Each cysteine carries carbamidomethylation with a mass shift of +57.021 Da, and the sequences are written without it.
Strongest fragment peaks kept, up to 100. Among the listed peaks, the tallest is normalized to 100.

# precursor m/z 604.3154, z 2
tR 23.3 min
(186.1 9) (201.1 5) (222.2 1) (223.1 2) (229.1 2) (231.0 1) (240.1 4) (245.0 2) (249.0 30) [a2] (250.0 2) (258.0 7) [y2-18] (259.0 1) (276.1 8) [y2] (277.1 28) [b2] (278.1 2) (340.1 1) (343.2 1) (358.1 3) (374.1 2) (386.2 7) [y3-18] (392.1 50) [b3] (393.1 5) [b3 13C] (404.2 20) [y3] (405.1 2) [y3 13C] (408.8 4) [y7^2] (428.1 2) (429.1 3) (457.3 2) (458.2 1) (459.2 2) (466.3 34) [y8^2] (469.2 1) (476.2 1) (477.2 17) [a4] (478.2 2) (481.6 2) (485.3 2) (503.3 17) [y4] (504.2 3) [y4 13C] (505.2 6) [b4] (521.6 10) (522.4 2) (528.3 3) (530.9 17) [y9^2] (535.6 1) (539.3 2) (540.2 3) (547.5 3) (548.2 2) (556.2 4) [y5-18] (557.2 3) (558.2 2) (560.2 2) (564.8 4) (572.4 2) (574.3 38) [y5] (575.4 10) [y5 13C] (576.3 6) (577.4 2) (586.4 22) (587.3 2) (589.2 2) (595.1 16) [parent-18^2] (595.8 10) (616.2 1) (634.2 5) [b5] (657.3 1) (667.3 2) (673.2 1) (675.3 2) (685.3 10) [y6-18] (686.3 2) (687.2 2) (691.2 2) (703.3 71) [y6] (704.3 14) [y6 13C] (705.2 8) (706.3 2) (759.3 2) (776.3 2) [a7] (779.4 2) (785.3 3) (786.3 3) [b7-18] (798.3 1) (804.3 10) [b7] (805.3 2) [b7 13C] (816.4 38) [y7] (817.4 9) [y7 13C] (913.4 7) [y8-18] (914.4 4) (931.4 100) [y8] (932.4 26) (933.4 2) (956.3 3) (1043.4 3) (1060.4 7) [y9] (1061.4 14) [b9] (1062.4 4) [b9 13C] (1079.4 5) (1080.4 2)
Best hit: FEDIEAVKEK (prob. 99%)
Molecular formula: C54H86N12O19
Precursor error: +2.5 ppm
Bonds covered: 9 of 9
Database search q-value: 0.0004
Cleavage: one end was not made by the enzyme
Order not shown by the fragments: none

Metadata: Experimental condition: run type: standard; material: synthetic tryptic peptide pool. Instrument used: Orbitrap Fusion ETD. Fragmentation used: CID. Fragment m/z values are accurate only to about 0.5. These are synthetic peptides, not a digest.